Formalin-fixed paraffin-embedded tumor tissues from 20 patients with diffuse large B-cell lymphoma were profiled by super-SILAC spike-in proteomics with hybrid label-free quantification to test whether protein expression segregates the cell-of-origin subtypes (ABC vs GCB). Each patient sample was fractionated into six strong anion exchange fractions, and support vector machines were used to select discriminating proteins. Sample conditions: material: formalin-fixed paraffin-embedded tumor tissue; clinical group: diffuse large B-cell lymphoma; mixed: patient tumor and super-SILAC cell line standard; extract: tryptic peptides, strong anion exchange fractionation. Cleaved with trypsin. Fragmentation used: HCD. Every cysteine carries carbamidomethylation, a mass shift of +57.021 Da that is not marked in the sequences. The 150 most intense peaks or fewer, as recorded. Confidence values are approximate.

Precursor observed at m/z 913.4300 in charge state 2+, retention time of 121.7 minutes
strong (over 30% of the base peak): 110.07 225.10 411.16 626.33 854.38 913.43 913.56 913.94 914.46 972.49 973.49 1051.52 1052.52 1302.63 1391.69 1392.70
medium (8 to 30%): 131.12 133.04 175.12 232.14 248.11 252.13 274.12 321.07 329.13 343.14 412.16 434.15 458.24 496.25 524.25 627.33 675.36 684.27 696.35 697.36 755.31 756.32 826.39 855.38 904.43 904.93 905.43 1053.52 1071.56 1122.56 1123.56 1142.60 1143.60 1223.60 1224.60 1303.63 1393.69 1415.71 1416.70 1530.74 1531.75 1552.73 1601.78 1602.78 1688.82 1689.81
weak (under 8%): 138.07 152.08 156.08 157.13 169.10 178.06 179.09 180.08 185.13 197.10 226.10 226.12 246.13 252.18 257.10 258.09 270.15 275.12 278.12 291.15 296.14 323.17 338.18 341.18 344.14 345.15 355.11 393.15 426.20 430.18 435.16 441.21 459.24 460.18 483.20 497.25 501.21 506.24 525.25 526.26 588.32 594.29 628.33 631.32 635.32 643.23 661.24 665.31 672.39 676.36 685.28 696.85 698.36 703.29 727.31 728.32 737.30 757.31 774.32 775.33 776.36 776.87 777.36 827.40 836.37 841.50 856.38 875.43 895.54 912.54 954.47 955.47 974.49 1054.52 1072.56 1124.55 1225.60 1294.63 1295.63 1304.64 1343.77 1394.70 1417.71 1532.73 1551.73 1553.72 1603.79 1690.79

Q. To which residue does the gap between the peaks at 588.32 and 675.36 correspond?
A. The distance between the peaks is 87.04, which fits the residue mass of serine (S), 87.03.

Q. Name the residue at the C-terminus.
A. R, arginine.

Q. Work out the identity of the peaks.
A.
  175.12 y1 +R
  338.18 y2 +Y
  588.32 y4 +HI
  675.36 y5 +S
  875.43 y7 +AE
  972.49 y8 +P
  1071.56 y9 +V
  1142.60 y10 +A
  1302.63 y11 +C
  1415.71 y12 +I
  1530.74 y13 +D
  1601.78 y14 +A
  1688.82 y15 +S
  225.10 b2 +HS
  296.14 b3 +A
  411.16 b4 +D
  524.25 b5 +I
  684.27 b6 +C
  755.31 b7 +A
  854.38 b8 +V
  954.47 y8-H2O
  955.47 y8-NH3
  278.12 b3-H2O
  393.15 b4-H2O
  506.24 b5-H2O
  737.30 b7-H2O
  836.37 b8-H2O
  197.10 a2
  496.25 a5
  904.43 p-H2O^2
  904.93 p-NH3^2
  169.10 PA internal
  246.13 IC-CO internal
  274.12 IC internal
  635.32 PAESHI internal
  110.07 immonium H
  133.04 immonium C(cam)
  226.10 b2 isotope
  275.12 IC internal isotope
  412.16 b4 isotope
  497.25 a5 isotope
  525.25 b5 isotope
  685.28 b6 isotope
  756.32 b7 isotope
  757.31 b7 2nd isotope
  855.38 b8 isotope
  856.38 b8 2nd isotope
  905.43 p-NH3^2 isotope
  973.49 y8 isotope
  974.49 y8 2nd isotope
  1072.56 y9 isotope
  1143.60 y10 isotope
  1303.63 y11 isotope
  1304.64 y11 2nd isotope
  1531.75 y13 isotope
  1602.78 y14 isotope
  1603.79 y14 2nd isotope
  1689.81 y15 isotope

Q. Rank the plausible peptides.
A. HSADICAVPAESHIYR (prob. 90%)

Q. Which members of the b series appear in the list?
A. b2, b3, b4, b5, b6, b7 and b8.

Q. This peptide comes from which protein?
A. Leukocyte antigen CD37 (CD37, P11049), residues 212 to 227.